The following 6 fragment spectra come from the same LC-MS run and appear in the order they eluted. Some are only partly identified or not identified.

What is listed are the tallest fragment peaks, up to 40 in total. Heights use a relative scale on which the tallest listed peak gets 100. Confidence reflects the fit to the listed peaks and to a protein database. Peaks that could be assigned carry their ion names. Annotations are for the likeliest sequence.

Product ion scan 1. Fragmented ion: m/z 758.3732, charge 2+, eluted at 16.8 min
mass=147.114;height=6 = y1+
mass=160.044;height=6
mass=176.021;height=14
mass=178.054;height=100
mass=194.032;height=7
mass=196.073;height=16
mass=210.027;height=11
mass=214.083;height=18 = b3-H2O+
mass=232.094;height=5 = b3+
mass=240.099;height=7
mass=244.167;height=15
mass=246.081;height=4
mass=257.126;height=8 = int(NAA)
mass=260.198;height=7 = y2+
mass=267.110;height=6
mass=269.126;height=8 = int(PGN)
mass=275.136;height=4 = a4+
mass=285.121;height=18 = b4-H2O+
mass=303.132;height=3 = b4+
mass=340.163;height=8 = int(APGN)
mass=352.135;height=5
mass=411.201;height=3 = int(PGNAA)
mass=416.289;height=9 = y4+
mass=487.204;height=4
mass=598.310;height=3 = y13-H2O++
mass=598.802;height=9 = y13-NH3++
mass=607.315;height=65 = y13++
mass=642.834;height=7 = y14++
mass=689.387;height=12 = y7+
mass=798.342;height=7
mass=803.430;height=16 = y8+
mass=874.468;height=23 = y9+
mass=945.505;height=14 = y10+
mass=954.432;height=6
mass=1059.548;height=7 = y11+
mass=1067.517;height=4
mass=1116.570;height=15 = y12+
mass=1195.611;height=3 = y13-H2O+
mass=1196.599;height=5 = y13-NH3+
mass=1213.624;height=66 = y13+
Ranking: {"GSSAPGNAANGTDGVLK": 0.99}
Mods: none
Elemental formula: C61H102N20O25
Precursor error: -0.4 ppm
Matched intensity: 62%
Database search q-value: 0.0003
Observed mass: 1514.732 Da
Termini: one end was not made by the enzyme
Residues the ladder does not order: G1-S3, G11-D13, G14-V15

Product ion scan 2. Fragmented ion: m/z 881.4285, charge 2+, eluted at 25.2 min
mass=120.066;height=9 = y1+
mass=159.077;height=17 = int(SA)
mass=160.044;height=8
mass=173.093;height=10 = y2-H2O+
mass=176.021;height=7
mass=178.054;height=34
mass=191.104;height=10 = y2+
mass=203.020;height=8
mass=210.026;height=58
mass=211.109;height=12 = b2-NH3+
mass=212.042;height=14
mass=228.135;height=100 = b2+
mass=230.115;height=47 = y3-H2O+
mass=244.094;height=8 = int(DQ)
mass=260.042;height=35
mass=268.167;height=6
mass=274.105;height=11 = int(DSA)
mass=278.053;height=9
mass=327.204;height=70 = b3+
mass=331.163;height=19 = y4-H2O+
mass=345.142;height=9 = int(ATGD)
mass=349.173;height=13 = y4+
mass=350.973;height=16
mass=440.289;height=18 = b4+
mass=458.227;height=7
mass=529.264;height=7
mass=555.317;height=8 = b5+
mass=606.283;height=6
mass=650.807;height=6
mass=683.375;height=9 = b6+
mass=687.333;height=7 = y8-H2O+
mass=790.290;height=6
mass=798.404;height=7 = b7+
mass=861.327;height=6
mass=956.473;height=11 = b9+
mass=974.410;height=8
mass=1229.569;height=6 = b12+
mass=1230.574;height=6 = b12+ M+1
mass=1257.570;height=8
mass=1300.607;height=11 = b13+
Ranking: {"VQVIDQDSATGDALTGAT": 0.99}
Mods: none
Elemental formula: C72H120N20O31
Precursor error: -0.2 ppm
Matched intensity: 63%
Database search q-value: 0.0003
Observed mass: 1760.842 Da
Termini: one end was not made by the enzyme
Residues the ladder does not order: V1-Q2, S8-A9, T10-D12, T15-G16

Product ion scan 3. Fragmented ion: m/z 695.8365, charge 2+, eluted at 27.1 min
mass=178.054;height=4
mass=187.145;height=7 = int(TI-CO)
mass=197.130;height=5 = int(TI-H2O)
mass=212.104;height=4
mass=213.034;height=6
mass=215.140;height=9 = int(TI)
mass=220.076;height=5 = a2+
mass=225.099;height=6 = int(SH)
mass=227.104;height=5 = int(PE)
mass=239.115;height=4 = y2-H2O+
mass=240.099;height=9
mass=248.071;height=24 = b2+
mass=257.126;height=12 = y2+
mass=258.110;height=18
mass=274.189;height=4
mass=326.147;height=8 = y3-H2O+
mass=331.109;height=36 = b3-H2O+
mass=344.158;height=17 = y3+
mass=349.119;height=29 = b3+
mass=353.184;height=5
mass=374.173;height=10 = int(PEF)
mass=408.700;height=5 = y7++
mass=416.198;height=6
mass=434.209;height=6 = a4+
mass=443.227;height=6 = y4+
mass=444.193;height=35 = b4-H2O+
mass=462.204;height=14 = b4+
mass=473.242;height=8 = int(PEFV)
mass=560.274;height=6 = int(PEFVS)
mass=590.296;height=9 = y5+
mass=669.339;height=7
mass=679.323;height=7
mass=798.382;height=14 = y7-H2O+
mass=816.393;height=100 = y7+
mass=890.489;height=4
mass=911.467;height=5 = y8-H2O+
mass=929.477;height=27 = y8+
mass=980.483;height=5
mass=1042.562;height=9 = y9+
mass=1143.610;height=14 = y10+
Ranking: {"SC(cam)TIIPEFVSHT": 0.99}
Mods: carbamidomethylation on C2
Elemental formula: C61H95N15O20S
Precursor error: -1.0 ppm
Matched intensity: 84%
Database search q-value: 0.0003
Observed mass: 1389.658 Da
Termini: one end was not made by the enzyme
Residues the ladder does not order: S1-C2, P6-E7, H11-T12

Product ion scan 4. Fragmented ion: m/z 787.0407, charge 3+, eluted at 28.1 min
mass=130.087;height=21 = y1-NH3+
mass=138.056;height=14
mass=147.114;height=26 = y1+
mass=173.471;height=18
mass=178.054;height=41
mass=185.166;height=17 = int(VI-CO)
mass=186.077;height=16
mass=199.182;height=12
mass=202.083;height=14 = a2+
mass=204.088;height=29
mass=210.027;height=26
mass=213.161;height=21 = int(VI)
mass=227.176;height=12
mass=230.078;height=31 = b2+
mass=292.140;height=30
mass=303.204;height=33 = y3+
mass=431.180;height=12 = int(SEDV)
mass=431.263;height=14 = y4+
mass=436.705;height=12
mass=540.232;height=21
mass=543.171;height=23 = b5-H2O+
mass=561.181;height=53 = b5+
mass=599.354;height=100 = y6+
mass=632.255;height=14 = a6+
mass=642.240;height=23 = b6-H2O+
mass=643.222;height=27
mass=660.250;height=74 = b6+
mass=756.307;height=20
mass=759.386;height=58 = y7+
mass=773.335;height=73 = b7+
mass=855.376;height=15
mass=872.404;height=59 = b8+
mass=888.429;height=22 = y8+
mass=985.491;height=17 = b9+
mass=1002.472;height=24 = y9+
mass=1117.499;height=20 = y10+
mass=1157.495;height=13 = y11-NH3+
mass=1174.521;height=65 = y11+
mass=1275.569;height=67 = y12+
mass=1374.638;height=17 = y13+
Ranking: {"GD(cam)SEDVIVLVTGDNEC(cam)PAQGVK": 0.25, "(cam)-GDSEDVIVLVTGDNEC(cam)PAQGVK": 0.25}
Too few site-determining ions to place the modification firmly.
Observed mass: 2358.100 Da

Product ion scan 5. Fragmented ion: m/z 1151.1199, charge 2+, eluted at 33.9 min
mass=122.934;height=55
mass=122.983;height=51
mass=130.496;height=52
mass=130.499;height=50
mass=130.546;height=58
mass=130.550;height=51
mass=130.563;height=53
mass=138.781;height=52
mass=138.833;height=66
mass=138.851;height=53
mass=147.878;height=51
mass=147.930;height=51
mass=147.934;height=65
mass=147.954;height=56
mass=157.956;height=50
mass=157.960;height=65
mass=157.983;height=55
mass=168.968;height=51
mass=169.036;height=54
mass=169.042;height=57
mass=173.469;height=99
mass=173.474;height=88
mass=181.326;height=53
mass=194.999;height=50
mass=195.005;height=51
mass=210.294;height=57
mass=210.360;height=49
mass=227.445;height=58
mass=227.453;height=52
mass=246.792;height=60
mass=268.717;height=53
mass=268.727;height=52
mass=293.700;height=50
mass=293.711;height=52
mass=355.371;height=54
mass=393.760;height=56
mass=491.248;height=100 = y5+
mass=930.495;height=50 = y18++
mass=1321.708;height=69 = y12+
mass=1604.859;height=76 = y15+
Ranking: {"ITLGGPTGPSVTFQILEVTADGK": 0.60}
Observed mass: 2300.225 Da

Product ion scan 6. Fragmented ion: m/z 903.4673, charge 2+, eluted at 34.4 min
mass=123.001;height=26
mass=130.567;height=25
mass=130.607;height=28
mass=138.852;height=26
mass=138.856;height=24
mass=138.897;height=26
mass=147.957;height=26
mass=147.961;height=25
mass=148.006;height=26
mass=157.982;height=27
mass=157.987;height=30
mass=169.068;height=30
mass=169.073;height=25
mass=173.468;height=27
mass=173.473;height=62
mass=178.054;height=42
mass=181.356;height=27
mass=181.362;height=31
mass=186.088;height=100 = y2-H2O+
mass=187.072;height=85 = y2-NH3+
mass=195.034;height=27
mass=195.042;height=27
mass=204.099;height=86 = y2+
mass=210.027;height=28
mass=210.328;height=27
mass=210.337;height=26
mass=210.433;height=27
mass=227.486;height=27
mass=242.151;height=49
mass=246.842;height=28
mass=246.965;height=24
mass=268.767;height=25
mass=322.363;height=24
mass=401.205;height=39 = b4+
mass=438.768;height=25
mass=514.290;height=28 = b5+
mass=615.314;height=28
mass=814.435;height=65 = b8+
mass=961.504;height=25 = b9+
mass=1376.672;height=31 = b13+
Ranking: {"IATDISNVFGQTELLQG": 0.90}
Mods: none
Elemental formula: C79H128N20O28
Precursor error: -0.4 ppm
Matched intensity: 33%
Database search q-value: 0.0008
Observed mass: 1804.920 Da
Termini: one end was not made by the enzyme
Residues the ladder does not order: I1-D4, S6-V8, G10-E13, Q16-G17

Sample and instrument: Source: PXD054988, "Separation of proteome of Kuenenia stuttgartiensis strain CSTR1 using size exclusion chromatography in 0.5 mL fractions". The sample was obtained from Candidatus Kuenenia stuttgartensis. The sample: run type: fraction series; strain: CSTR1; material: cell extract; extract: size exclusion fraction F4 (0.5 mL); fraction: F4. Cleaved with trypsin. The instrument was Orbitrap Fusion, and the fragmentation method was HCD.